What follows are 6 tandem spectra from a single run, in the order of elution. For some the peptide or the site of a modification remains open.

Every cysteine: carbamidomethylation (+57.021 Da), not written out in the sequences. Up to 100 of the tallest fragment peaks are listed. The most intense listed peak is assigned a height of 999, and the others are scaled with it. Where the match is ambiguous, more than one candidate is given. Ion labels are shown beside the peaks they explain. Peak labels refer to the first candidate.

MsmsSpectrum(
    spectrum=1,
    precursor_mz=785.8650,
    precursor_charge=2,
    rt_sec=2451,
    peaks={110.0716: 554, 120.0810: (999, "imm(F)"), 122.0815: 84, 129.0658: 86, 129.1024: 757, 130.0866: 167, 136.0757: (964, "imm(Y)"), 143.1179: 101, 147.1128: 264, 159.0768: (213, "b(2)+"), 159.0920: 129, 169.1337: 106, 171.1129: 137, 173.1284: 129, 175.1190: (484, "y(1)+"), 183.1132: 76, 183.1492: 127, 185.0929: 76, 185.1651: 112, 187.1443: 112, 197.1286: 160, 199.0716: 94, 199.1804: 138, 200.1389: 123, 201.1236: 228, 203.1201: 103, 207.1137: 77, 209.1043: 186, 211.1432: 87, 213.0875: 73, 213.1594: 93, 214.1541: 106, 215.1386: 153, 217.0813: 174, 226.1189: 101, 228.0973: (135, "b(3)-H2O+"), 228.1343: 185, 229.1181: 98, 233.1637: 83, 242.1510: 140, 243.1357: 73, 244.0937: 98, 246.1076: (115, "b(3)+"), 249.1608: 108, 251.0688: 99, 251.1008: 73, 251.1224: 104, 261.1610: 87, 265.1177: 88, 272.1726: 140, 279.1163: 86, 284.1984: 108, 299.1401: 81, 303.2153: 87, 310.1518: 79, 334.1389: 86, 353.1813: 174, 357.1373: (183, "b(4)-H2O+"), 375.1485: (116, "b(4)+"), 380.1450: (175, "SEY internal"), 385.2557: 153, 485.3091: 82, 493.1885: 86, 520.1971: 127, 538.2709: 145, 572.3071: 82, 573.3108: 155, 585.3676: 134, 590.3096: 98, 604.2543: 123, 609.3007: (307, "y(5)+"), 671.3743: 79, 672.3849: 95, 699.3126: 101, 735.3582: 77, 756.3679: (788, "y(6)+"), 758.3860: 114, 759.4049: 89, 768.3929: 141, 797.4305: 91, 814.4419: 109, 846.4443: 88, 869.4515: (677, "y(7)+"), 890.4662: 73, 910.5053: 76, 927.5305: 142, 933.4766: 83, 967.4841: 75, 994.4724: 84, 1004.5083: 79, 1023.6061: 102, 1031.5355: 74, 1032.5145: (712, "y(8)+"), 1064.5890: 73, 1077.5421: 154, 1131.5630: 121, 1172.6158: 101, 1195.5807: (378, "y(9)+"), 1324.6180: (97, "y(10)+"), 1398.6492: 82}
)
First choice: TGSEYYIFASFER as its M+1 isotope [99%]
PTMs: none
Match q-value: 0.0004
Stretches of unproven order: T1-G2, A9-E12

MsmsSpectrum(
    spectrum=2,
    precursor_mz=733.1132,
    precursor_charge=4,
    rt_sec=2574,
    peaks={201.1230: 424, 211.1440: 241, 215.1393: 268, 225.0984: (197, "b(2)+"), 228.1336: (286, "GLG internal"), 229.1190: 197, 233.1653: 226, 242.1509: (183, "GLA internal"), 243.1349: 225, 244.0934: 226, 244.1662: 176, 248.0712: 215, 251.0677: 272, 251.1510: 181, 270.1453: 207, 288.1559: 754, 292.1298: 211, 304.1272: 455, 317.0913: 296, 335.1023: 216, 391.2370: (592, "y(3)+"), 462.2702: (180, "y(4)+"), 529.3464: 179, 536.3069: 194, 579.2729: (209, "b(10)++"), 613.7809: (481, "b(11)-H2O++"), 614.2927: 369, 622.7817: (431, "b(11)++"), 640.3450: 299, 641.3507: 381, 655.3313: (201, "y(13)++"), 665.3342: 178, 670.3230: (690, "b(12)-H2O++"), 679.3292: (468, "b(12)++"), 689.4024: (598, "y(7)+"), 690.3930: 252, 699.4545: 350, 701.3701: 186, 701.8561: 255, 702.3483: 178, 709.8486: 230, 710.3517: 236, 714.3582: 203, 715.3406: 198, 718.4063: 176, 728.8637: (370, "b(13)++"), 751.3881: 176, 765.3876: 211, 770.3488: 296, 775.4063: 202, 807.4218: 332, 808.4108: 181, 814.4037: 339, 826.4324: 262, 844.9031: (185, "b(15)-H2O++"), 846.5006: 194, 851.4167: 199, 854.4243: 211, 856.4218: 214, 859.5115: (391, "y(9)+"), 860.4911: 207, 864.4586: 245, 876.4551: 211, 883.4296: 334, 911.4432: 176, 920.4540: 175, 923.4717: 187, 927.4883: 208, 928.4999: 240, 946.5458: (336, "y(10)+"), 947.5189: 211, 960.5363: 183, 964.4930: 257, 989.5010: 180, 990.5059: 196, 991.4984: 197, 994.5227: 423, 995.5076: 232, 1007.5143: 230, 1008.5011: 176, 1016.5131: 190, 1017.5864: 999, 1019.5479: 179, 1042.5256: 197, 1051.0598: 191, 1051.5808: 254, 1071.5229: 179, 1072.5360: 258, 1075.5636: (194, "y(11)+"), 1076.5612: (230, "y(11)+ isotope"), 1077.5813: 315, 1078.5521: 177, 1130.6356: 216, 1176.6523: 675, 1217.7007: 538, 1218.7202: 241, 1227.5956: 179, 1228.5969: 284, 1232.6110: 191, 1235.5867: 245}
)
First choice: SHQTGREDVFSLVYSM(+15.99)ESGLGGLAPFK as its M+1 isotope [90%]
PTMs: oxidation on M16
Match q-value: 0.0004
Stretches of unproven order: S1-H2, Q3-F10, S15-M16, G19-L20, G21-L23, P25-K27

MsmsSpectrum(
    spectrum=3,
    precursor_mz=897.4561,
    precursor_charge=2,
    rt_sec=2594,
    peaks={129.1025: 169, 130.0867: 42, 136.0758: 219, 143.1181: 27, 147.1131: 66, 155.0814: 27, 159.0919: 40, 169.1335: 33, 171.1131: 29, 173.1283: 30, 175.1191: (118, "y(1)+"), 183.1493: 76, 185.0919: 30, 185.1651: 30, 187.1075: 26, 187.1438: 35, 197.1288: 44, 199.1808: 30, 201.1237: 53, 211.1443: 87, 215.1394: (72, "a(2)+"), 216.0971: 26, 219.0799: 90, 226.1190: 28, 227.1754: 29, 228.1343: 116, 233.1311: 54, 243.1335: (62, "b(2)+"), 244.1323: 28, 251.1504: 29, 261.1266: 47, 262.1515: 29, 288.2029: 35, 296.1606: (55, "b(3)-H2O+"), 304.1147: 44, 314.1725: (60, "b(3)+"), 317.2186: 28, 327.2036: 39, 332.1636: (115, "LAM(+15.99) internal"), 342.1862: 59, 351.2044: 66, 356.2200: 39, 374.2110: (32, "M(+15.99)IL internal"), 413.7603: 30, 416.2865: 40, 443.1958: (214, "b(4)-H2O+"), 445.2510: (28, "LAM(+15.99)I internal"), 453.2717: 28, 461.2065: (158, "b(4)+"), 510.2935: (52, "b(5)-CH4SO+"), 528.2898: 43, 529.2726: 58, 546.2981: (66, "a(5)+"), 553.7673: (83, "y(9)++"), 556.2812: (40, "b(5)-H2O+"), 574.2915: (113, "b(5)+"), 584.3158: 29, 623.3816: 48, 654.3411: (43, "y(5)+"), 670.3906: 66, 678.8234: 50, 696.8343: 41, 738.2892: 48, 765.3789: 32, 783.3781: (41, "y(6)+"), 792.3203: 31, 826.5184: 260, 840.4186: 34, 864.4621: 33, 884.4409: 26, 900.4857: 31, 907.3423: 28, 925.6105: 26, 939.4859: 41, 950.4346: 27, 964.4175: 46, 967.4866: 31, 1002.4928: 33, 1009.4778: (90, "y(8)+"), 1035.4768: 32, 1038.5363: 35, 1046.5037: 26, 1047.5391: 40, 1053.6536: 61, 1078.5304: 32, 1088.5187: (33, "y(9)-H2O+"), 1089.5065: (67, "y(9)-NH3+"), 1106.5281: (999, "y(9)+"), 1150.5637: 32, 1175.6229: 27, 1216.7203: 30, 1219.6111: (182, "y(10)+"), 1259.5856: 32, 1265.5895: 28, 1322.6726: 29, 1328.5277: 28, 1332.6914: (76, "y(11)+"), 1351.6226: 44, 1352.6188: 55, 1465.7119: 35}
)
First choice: ELAM(+15.99)ILPPEENFFAR as its M+1 isotope [99%]
PTMs: oxidation on M4
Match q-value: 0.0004
Stretches of unproven order: E1-L2, P8-E9, N11-A14

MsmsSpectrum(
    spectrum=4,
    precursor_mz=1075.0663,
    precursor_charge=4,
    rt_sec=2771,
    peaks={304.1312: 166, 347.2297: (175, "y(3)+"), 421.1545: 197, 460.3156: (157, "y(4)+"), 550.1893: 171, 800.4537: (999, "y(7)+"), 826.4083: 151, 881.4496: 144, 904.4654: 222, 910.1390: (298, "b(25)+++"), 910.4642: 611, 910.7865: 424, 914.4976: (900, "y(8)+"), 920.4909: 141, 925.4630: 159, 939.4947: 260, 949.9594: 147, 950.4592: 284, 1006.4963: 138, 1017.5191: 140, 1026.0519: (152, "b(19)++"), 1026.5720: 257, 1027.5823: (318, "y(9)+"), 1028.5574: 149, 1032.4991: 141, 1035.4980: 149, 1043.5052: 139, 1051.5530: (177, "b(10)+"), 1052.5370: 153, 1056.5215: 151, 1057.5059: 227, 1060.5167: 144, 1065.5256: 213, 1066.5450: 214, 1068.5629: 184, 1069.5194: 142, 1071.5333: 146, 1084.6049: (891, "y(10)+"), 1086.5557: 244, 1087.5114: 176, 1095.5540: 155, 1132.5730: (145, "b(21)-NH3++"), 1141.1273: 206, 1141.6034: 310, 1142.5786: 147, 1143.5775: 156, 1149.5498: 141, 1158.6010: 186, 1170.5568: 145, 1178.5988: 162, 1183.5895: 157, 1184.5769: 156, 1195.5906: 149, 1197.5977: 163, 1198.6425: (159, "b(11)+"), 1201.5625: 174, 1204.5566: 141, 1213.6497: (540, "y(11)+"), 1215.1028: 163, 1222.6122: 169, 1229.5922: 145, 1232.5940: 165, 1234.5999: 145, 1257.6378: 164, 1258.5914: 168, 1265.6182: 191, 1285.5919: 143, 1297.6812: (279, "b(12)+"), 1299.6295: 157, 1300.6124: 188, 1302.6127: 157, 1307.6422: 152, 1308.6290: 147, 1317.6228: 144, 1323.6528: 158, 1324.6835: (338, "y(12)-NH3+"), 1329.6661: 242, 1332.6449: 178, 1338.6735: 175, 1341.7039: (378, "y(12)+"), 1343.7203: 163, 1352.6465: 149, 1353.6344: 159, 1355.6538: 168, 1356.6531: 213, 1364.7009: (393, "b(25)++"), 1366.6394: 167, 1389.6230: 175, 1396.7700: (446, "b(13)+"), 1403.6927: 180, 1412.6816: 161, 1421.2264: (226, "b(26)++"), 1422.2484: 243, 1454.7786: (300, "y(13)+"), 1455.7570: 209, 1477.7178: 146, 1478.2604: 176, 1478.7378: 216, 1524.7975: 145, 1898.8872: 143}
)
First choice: LTGTPSIHLMFVVKPSENVTEM(+15.99)TQALLQEGINPDQLTVK as its M+2 isotope [75%] / LTGTPSIHLMFVVKPSEN(+0.98)VTEM(+15.99)TQALLQEGINPDQLTVK as its M+1 isotope [10%]
The 1 Da shift has two readings: isotope or deamidation.

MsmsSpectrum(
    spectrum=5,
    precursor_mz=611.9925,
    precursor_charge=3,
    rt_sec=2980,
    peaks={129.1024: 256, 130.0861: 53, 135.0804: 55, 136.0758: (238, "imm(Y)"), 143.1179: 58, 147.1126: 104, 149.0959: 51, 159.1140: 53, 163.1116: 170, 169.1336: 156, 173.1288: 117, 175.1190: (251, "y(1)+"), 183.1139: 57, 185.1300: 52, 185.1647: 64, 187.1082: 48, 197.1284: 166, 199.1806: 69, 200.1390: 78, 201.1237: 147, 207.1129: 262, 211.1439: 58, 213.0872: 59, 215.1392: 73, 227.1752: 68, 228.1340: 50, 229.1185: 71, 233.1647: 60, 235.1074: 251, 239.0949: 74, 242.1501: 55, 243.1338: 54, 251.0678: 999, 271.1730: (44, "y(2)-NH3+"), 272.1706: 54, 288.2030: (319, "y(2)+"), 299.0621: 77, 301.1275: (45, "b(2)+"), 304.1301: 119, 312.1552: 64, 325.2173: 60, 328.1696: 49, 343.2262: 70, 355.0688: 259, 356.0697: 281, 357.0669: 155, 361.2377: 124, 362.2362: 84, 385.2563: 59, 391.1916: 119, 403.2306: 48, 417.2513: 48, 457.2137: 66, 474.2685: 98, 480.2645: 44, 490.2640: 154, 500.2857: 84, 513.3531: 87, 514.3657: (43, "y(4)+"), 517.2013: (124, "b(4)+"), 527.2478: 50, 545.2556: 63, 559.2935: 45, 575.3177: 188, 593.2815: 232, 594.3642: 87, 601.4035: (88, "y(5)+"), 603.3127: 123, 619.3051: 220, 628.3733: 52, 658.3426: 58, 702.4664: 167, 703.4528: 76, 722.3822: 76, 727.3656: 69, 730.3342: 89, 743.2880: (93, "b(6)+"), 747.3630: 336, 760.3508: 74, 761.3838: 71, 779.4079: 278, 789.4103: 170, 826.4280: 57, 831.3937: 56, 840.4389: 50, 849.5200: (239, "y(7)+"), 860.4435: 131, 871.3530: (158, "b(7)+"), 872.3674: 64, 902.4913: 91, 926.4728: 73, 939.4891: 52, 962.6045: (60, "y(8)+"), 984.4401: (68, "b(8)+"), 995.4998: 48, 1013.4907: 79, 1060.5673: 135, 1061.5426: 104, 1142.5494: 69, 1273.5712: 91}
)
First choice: HYDTPEQLFTSLLIR as its M+1 isotope [99%]
PTMs: none
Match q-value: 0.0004
Stretches of unproven order: H1-Y2, D3-T4, P5-E6, F9-T10

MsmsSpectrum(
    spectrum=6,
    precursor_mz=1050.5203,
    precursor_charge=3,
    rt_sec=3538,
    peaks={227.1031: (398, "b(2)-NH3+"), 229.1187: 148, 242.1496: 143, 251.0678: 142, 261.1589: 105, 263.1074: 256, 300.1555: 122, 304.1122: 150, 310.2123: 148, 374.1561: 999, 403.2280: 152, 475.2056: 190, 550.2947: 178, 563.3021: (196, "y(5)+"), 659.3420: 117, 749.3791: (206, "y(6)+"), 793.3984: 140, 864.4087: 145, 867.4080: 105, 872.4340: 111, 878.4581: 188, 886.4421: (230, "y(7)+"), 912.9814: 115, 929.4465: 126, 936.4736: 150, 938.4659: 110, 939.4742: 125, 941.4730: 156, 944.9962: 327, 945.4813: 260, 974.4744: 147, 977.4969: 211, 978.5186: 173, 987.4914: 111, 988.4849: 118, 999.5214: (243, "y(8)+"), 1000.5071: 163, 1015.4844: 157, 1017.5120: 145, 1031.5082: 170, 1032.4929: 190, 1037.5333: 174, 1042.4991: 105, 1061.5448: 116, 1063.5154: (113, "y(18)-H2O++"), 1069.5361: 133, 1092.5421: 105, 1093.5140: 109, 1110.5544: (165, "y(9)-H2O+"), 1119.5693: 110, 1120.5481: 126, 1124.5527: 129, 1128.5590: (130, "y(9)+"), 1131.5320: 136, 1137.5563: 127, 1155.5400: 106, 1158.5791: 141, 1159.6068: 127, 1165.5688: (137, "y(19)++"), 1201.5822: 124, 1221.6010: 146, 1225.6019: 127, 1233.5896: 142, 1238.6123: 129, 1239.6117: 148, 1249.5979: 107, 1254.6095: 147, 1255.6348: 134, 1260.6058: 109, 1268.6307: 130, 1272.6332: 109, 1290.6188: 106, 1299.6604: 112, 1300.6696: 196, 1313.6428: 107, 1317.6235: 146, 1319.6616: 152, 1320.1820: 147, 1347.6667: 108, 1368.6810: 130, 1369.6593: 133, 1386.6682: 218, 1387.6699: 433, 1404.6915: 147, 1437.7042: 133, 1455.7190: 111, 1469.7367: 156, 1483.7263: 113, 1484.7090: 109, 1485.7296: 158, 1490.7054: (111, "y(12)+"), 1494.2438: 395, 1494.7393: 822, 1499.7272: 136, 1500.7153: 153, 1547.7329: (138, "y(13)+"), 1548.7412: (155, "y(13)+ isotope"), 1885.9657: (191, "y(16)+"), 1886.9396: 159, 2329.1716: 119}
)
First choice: KDSFPLMWEQ(+0.98)PLKGNTFELHWSITDK as its M+1 isotope [60%] / KDSFPLMWEQPLKGN(+0.98)TFELHWSITDK as its M+1 isotope [15%] / KDSFPLMWEQPLKGNTFELHWSITDK as its M+2 isotope [15%]
The 1 Da shift has two readings: isotope or deamidation.

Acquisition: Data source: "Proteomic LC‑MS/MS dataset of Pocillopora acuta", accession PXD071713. This one is from Pocillopora acuta. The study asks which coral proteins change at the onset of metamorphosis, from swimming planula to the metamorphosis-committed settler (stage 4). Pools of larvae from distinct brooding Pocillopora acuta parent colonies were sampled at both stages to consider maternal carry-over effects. Experimental condition: material: whole larvae (pool of 10); time: stage 4 settler. The proteins were cleaved with trypsin. Spectra were acquired by HCD fragmentation; the instrument was Q Exactive HF.